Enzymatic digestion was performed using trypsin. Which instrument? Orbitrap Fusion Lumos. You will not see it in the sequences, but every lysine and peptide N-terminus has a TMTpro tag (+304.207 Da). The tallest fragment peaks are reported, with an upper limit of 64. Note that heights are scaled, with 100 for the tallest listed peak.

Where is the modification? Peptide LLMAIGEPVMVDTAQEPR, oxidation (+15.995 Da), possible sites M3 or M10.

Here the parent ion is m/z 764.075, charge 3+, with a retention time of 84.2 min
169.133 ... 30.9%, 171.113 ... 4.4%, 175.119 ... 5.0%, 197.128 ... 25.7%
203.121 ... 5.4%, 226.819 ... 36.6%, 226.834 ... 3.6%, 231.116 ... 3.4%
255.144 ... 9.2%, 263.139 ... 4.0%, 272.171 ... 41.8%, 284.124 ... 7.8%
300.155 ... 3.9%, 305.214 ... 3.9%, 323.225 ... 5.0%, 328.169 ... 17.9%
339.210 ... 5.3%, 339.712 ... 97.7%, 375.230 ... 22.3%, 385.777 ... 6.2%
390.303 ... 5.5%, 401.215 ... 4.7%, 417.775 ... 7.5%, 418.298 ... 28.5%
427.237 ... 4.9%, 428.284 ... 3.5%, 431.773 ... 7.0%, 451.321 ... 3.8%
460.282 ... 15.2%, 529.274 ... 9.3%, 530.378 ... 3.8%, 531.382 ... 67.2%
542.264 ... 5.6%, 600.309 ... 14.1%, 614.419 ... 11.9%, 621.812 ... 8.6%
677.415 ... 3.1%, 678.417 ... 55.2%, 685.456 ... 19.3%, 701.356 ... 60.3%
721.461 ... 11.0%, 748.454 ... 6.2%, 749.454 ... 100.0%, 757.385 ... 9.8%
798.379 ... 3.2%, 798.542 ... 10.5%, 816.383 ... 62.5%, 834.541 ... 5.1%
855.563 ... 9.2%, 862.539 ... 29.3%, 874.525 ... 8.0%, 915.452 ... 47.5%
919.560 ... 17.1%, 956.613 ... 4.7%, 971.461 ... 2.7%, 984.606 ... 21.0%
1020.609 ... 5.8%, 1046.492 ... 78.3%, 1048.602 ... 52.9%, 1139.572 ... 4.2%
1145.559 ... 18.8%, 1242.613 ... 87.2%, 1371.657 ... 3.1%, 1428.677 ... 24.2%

Site assignment: M3 (LLM(ox)AIGEPVMVDTAQEPR). Fits M3, not M10: b4 at 749.454, y9 at 1046.492 and y11 at 1242.613.

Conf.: 0.99
Marked peaks: 749.45 (b4) | 1242.61 (y11) | 1046.49 (y9) | 531.38 (b2) | 816.38 (y7) | 701.36 (y6) | 678.42 (b3) | 1048.60 (b7) | 915.45 (y8) | 272.17 (y2) | 169.13 (PV-CO internal) | 862.54 (b5) | 418.30 (b1) | 197.13 (PV internal) | 1428.68 (y13) | 984.61 (b7-CH4SO) | 685.46 (b4-CH4SO) | 1145.56 (y10) | 328.17 (PVM internal) | 919.56 (b6) | 600.31 (y5) | 614.42 (b3-CH4SO) | 721.46 (a4) | 798.54 (b5-CH4SO) | 529.27 (y4) | 255.14 (y2-NH3) | 855.56 (b6-CH4SO) | 621.81 (y11^2) | 284.12 (GEP internal) | 1020.61 (a7) | 542.26 (PVMVD internal) | 390.30 (a1) | 203.12 (VM-CO internal) | 834.54 (a5) | 175.12 (y1) | 427.24 (PVMV internal) | 401.22 (y3) | 171.11 (IG internal) | 305.21 (whole tag) | 300.16 (IGE internal) | 231.12 (VM internal) | 798.38 (y7-H2O) | 1371.66 (y12)